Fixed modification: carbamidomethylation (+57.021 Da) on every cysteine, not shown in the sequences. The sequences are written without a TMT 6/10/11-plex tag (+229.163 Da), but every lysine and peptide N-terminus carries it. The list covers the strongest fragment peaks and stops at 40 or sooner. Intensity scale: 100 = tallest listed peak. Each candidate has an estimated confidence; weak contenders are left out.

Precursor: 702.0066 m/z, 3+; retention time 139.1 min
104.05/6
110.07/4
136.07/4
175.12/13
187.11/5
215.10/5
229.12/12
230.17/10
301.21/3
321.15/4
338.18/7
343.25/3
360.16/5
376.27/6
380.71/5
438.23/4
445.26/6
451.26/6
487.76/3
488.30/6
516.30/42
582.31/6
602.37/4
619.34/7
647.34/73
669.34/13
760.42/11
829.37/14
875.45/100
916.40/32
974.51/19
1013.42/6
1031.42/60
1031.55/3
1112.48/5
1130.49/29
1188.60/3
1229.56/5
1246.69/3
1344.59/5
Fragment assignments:
m/z 175.12: y1 +R
m/z 338.18: y2 +Y
m/z 451.26: y3 +L
m/z 582.31: y4 +M
m/z 669.34: y5 +S
m/z 829.37: y6 +C
m/z 916.40: y7 +S
m/z 1031.42: y8 +D
m/z 1130.49: y9 +V
m/z 1229.56: y10 +V
m/z 1344.59: y11 +D
m/z 301.21: b1 +A
m/z 445.26: b3 +SG
m/z 516.30: b4 +A
m/z 647.34: b5 +M
m/z 760.42: b6 +L
m/z 875.45: b7 +D
m/z 974.51: b8 +V
m/z 1188.60: b10 +VD
m/z 321.15: y2-NH3
m/z 1013.42: y8-H2O
m/z 1112.48: y9-H2O
m/z 488.30: a4
m/z 619.34: a5
m/z 187.11: int. DV-CO
m/z 215.10: int. DV
m/z 229.12: int. LD
m/z 360.16: int. MLD
m/z 104.05: imm. M
m/z 136.07: imm. Y
m/z 230.17: tag ion
Peptide call: ASGAMLDVVDSCSMLYR 0.99
Elemental formula: C85[13C]4H147N22[15N]O29S3
Intensity explained: 94%
Cleavages seen: 15 of 16
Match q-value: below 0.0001
Species: Felis catus

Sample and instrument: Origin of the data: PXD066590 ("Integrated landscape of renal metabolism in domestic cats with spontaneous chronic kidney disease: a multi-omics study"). The sample derives from Felis catus. Experimental condition: material: kidney cortex. Protease for the digest: trypsin. The experiment used Orbitrap Fusion Lumos as its mass spectrometer.